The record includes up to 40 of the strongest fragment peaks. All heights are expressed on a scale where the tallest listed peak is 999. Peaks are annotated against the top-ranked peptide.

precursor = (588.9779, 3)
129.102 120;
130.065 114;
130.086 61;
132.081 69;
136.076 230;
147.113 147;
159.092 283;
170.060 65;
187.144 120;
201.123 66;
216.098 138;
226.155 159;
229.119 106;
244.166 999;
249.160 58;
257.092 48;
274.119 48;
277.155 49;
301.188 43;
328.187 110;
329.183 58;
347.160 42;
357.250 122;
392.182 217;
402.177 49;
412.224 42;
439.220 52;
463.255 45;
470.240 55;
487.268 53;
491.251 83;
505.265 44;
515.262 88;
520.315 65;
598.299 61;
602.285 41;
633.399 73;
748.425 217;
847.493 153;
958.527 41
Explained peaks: y2 at 244.166, Imm-W at 159.092, Imm-Y at 136.076, y6 at 748.425, internal-DLY at 392.182, y2-H2O at 226.155, y7 at 847.493, y1 at 147.113, internal-SQ at 216.098, y3 at 357.250, y1-H2O at 129.102, internal-VDL at 328.187, internal-DL at 229.119, b5 at 515.262, internal-VDLY at 491.251, y5 at 633.399, internal-DL-CO at 201.123, y4 at 520.315, y1-NH3 at 130.086, b6-H2O at 598.299, internal-LY-CO at 249.160, internal-SAGL at 329.183, a5 at 487.268, b4 at 402.177, internal-LY at 277.155, b2 at 274.119, internal-DLYI at 505.265, y8-NH3 at 958.527
Top candidate: WSAGLTSSQVDLYIPK
ID confidence: 99%
Alternatives: none found
PTMs: none
Calculated mass: 1763.9094 Da
Precursor mass error: +1.4 ppm
Intensity explained: 84%
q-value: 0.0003
Protein: Corticosteroid-binding globulin (SERPINA6, P08185)
Location: 288-303
Observed mass: 1763.912 Da
Residues the ladder does not order: W1-S2, A3-G4, T6-Q9

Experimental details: This one is from Homo sapiens. Peptides were produced with trypsin as the protease. Which instrument and fragmentation? Q Exactive HF and HCD.